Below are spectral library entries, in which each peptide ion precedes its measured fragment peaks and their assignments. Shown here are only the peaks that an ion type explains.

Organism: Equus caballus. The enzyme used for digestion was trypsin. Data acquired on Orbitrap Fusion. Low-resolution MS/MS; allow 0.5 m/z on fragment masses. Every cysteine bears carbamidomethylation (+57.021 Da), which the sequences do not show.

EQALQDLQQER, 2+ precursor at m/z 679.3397
240.1 12 b2-H2O
304.2 16 y2
311.1 44 b3-H2O
424.1 36 b4-H2O
432.3 42 y3
458.7 8 y7++
515.4 16 y8++
550.9 16 y9++
552.2 26 b5-H2O
560.3 43 y4
561.2 12 y4 isotope
570.3 12 b5
667.2 43 b6-H2O
670.0 100 p-H2O++
673.3 28 y5
780.4 38 b7-H2O
781.4 9 b7-H2O isotope
788.3 81 y6
789.3 26 y6 isotope
899.4 10 y7-NH3
916.4 89 y7
917.4 27 y7 isotope
1029.4 23 y8
1030.4 14 y8 isotope
1054.5 8 b9
1100.5 22 y9
1101.5 11 y9 isotope
1165.6 10 b10-H2O
Estimated probability: 0.99

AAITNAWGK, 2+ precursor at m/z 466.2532
143.1 7 b2
204.2 17 y2
256.2 16 b3
339.2 5 b4-H2O
357.3 17 b4
395.4 100 y7++
453.3 3 b5-H2O
454.2 5 b5-NH3
457.5 65 p-H2O++
461.2 10 y4
471.4 2 b5
525.4 6 b6-NH3
542.3 7 b6
575.3 32 y5
576.3 6 y5 isotope
676.4 100 y6
677.4 25 y6 isotope
711.4 7 b7-NH3
728.4 16 b7
729.4 6 b7 isotope
785.5 2 b8
789.5 66 y7
790.5 19 y7 isotope
Estimated probability: 0.99